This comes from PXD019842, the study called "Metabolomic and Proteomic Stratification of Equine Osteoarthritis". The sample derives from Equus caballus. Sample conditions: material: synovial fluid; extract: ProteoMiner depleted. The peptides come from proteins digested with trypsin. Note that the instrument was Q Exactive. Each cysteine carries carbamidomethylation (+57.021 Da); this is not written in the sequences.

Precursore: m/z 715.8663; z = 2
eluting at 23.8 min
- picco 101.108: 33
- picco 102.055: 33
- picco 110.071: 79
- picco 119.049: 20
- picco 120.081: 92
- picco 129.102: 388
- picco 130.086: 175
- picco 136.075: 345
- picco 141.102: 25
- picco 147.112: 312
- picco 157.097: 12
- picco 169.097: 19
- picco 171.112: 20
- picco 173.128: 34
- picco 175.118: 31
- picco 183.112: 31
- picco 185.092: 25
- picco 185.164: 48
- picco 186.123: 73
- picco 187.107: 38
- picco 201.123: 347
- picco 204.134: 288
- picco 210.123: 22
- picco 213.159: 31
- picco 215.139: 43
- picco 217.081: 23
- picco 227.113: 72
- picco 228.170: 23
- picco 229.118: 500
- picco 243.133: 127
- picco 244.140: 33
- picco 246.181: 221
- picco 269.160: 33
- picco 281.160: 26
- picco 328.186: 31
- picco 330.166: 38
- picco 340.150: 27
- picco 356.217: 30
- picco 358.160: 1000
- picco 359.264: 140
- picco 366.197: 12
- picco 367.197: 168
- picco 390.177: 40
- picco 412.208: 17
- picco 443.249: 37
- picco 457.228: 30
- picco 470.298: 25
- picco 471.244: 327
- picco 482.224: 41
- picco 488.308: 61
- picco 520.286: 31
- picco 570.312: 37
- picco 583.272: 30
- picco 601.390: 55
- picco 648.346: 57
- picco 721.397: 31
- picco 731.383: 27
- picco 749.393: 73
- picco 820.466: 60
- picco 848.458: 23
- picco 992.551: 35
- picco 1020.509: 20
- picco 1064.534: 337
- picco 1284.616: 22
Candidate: SRYLQTVTDYGK
Probability: 0.99
Molecular formula: C63H99N17O21
Calculated mass: 1429.7201 Da
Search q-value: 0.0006
Source protein: Apolipoprotein A-II (APOA2, P83704)
Residues: 12-23
Taxon: Equus caballus
Measured neutral mass: 1429.718 Da
Stretches of unproven order: S1-R2, Y3-L4
Ion assignments:
- picco 101.108: 33 (imm(K))
- picco 102.055: 33 (?)
- picco 110.071: 79 (?)
- picco 119.049: 20 (?)
- picco 120.081: 92 (?)
- picco 129.102: 388 (y1-H2O)
- picco 130.086: 175 (y1-NH3)
- picco 136.075: 345 (imm(Y))
- picco 141.102: 25 (?)
- picco 147.112: 312 (y1)
- picco 157.097: 12 (?)
- picco 169.097: 19 (?)
- picco 171.112: 20 (?)
- picco 173.128: 34 (?)
- picco 175.118: 31 (?)
- picco 183.112: 31 (?)
- picco 185.092: 25 (?)
- picco 185.164: 48 (?)
- picco 186.123: 73 (y2-H2O)
- picco 187.107: 38 (y2-NH3)
- picco 201.123: 347 (?)
- picco 204.134: 288 (y2)
- picco 210.123: 22 (?)
- picco 213.159: 31 (?)
- picco 215.139: 43 (?)
- picco 217.081: 23 (?)
- picco 227.113: 72 (b2-NH3)
- picco 228.170: 23 (?)
- picco 229.118: 500 (?)
- picco 243.133: 127 (?)
- picco 244.140: 33 (b2)
- picco 246.181: 221 (?)
- picco 269.160: 33 (?)
- picco 281.160: 26 (?)
- picco 328.186: 31 (?)
- picco 330.166: 38 (?)
- picco 340.150: 27 (?)
- picco 356.217: 30 (?)
- picco 358.160: 1000 (?)
- picco 359.264: 140 (?)
- picco 366.197: 12 (b6-H2O++)
- picco 367.197: 168 (y3)
- picco 390.177: 40 (b3-NH3)
- picco 412.208: 17 (?)
- picco 443.249: 37 (?)
- picco 457.228: 30 (?)
- picco 470.298: 25 (?)
- picco 471.244: 327 (?)
- picco 482.224: 41 (y4)
- picco 488.308: 61 (?)
- picco 520.286: 31 (b4)
- picco 570.312: 37 (?)
- picco 583.272: 30 (y5)
- picco 601.390: 55 (?)
- picco 648.346: 57 (b5)
- picco 721.397: 31 (a6)
- picco 731.383: 27 (b6-H2O)
- picco 749.393: 73 (b6)
- picco 820.466: 60 (a7)
- picco 848.458: 23 (b7)
- picco 992.551: 35 (?)
- picco 1020.509: 20 (?)
- picco 1064.534: 337 (b9)
- picco 1284.616: 22 (b11)